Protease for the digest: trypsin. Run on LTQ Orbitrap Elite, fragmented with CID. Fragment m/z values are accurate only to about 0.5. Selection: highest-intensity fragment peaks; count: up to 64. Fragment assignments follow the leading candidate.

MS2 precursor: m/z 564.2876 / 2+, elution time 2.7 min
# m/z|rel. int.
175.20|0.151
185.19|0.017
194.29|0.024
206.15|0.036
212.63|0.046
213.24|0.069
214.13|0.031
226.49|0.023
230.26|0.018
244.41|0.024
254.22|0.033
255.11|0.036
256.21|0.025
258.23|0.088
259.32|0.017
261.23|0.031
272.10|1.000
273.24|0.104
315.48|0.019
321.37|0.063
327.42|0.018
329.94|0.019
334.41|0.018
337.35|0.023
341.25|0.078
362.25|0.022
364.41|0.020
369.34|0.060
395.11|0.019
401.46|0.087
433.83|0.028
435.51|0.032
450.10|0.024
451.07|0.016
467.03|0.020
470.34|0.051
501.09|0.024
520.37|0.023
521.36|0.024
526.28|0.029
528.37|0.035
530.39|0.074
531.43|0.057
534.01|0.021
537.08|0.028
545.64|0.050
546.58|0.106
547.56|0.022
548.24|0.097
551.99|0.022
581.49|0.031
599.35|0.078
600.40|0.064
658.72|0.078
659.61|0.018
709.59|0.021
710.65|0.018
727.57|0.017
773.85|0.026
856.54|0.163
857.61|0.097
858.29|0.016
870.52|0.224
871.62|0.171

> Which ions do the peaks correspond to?
175.20,y1
272.10,y2
401.46,y3
530.39,y4
870.52,y7
258.23,b3
470.34,b5
856.54,b8
254.22,y2-H2O
337.35,b4-H2O
581.49,b6-NH3
230.26,a3
857.61,b8 iso1

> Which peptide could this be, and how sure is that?
* TGVPDKEEPR, 99%

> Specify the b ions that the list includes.
b3, b5 and b8.